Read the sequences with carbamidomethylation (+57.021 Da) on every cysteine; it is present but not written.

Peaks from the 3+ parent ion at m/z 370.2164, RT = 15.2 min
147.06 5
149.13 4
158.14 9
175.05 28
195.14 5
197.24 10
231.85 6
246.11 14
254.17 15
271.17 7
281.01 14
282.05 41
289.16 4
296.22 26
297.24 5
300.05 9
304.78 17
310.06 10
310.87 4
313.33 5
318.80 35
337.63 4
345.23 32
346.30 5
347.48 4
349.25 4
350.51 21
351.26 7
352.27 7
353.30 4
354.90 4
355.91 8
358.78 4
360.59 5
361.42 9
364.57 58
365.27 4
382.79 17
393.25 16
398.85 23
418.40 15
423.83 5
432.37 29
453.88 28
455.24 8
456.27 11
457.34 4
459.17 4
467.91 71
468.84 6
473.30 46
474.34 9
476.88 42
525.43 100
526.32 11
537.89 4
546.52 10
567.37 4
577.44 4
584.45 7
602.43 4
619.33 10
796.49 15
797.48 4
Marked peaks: [(175.05, "y1 +R"), (246.11, "y2 +A"), (345.23, "y3 +V"), (473.30, "y4 +Q"), (602.43, "y5 +E"), (350.51, "y6++ +P"), (796.49, "y7 +P"), (398.85, "y7++"), (476.88, "y8++ +R"), (313.33, "b2 +RR"), (254.17, "b4++ +PP"), (318.80, "b5++ +E"), (382.79, "b6++ +Q"), (432.37, "b7++ +V"), (467.91, "b8++ +A"), (158.14, "y1-NH3"), (456.27, "y4-NH3"), (296.22, "b2-NH3"), (393.25, "b3-NH3"), (619.33, "b5-NH3"), (364.57, "p-H2O+++"), (457.34, "y4-NH3 iso1"), (474.34, "y4 iso1"), (797.48, "y7 iso1")]
Call: RRPPEQVAR
Reliability: 99%
Competing matches: none found
Modified residues: none
Error: +1.1 ppm
Matched intensity: 57%
Protein: Probable peptidoglycan biosynthesis protein MviN (mviN, P9WJK3)
Location: 600-608
Taxon: Mycobacterium tuberculosis
Order taken from the database: none

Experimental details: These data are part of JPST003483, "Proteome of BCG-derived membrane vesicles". The sample comes from Mycobacterium tuberculosis variant bovis BCG. Sample details: strain: BCG; material: membrane vesicles; extract: SDS-PAGE in-gel tryptic digest. Proteins were cut into peptides with trypsin. Instrument for these spectra: LTQ Orbitrap Velos Pro. Fragment m/z values are accurate only to about 0.5.